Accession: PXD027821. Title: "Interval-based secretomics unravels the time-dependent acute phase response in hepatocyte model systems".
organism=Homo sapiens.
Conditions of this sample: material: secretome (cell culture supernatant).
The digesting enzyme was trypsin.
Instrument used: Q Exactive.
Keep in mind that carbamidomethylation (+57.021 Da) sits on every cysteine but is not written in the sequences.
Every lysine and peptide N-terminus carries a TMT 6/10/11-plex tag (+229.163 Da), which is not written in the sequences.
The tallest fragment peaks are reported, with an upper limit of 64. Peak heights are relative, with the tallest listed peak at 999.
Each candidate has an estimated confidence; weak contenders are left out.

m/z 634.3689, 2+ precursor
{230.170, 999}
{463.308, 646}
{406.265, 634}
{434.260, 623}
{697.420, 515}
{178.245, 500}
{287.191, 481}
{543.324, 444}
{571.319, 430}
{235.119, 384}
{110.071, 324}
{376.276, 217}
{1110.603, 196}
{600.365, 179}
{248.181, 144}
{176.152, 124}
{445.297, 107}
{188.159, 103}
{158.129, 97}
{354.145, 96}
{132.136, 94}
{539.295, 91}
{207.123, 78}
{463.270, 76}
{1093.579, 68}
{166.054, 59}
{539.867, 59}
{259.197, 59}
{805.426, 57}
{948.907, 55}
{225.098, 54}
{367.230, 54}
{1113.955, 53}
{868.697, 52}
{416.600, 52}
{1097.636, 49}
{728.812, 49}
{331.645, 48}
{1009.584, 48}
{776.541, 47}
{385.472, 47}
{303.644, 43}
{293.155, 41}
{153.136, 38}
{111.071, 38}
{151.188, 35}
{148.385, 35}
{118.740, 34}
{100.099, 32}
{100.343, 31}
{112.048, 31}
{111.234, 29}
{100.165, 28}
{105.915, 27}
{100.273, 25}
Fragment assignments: 376.276 -> y1+ +K; 463.308 -> y2+ +S; 600.365 -> y3+ +H; 697.420 -> y4+ +P; 287.191 -> b1+ +G; 434.260 -> b2+ +F; 571.319 -> b3+ +H; 805.426 -> b5+ +PH; 445.297 -> y2-H2O+; 259.197 -> a1+; 406.265 -> a2+; 543.324 -> a3+; 207.123 -> internal-HP-CO; 225.098 -> internal-HS; 235.119 -> internal-HP; 110.071 -> H immonium; 230.170 -> cleaved tag
Rank 1: GFHPHSK
Certainty: high
Modified residues: only the fixed ones
Elemental formula: C53[13C]8H92N14[15N]2O13
Monoisotopic mass: 1266.7239 Da
Share of listed intensity explained: 70%
Source protein: STAM-binding protein (STAMBP, O95630)
Protein positions: 394-400
Organism: Homo sapiens
Measured neutral mass: 1266.723 Da